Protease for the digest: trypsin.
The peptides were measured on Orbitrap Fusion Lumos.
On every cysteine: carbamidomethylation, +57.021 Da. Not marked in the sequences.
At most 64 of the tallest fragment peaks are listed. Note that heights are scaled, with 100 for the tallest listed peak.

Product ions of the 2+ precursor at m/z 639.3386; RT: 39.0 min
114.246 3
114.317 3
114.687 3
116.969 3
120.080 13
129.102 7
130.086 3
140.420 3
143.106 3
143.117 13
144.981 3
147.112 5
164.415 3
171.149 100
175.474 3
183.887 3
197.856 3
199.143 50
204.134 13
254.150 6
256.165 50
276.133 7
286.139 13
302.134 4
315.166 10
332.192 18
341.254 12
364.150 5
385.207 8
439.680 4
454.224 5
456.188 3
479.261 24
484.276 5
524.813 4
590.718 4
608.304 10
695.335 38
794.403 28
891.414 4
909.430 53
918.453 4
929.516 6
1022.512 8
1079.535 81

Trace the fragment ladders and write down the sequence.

The neutral mass of the precursor (m/z 639.3386, 2+) is 1276.663 Da.

y-ion ladder, read starting at the C-terminus, from H2O plus a proton (19.018):
y1 147.112: +128.094 = K
y2 204.134: +57.022 = G
y3 332.192: +128.058 = Q
y4 479.261: +147.069 = F
y5 608.304: +129.043 = E
y6 695.335: +87.031 = S
y7 794.403: +99.068 = V
y8 909.430: +115.027 = D
y9 1022.512: +113.082 = L/I
y10 1079.535: +57.023 = G
Beyond the last y ion, up to the whole peptide (MH+): 198.13 = a mass that would fit V + V

The b-ion series, read from the N-terminus, with a start of 1.007 (one proton):
b2 199.143: +198.136 = a mass that would fit V + V
b3 256.165: +57.022 = G
b5 484.276: +228.111 = a gap, perhaps D + L/I, or E + V, or M + P

Reading, N- to C-terminus: <198.136>GLDVSEFQGK (unresolved stretches are given as masses). Each L may be isoleucine.

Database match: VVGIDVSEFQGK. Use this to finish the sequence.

VV weighs 198.137, for the gap of 198.136.
Peptide mass: 1276.666 Da (calculated).

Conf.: 99%
Fragment annotation: 147.112 -> y1, 204.134 -> y2, 332.192 -> y3, 479.261 -> y4, 608.304 -> y5, 695.335 -> y6, 794.403 -> y7, 909.430 -> y8, 1022.512 -> y9, 1079.535 -> y10, 199.143 -> b2, 256.165 -> b3, 484.276 -> b5, 129.102 -> y1-H2O, 130.086 -> y1-NH3, 315.166 -> y3-NH3, 891.414 -> y8-H2O, 171.149 -> a2, 276.133 -> int FQ, 286.139 -> int GID, 302.134 -> int DVS, 364.150 -> int SEF, 385.207 -> int VGID, 120.080 -> imm(F)